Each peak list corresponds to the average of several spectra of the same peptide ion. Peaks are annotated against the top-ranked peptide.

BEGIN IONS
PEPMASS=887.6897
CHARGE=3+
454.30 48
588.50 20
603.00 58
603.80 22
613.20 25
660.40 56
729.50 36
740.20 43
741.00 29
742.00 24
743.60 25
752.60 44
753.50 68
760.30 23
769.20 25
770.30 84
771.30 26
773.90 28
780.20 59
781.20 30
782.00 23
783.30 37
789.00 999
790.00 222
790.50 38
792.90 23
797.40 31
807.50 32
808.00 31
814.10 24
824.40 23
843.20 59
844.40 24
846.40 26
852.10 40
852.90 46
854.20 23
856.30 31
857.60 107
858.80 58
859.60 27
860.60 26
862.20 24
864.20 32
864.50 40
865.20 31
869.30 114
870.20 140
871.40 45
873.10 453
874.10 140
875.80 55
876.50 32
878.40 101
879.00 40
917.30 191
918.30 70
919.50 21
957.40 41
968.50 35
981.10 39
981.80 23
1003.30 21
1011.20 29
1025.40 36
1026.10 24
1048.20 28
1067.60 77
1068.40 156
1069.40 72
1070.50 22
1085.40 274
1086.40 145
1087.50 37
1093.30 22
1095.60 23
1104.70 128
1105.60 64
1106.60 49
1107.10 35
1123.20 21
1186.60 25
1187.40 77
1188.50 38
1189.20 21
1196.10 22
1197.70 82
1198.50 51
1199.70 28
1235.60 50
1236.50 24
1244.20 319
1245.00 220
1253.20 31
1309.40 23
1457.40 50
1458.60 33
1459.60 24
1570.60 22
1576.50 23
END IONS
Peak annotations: 454.30 = b4, 613.20 = y4, 770.30 = b7-18, 783.30 = y6, 789.00 = b13^2+, 870.20 = y7, 873.10 = y14^2+, 917.30 = b8, 918.30 = b8 M+1, 957.40 = y8, 1048.20 = b9, 1068.40 = y9-17, 1069.40 = y9-17 M+1, 1085.40 = y9, 1086.40 = y9 M+1, 1104.70 = y18^2+, 1197.70 = y20^2+, 1244.20 = b21^2+, 1457.40 = y12, 1458.60 = y12 M+1, 1576.50 = b13
Peptide matches:
1. Q(-17.03)RGESC(+57.02)SEMRPC(+57.02)DQSSGLYC(+57.02)DR - confident
Explained intensity: 50% | Species: Rattus norvegicus

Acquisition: The biological material was derived from Rattus norvegicus. Fragmentation used: CID. Low-resolution MS/MS; allow 0.5 m/z on fragment masses.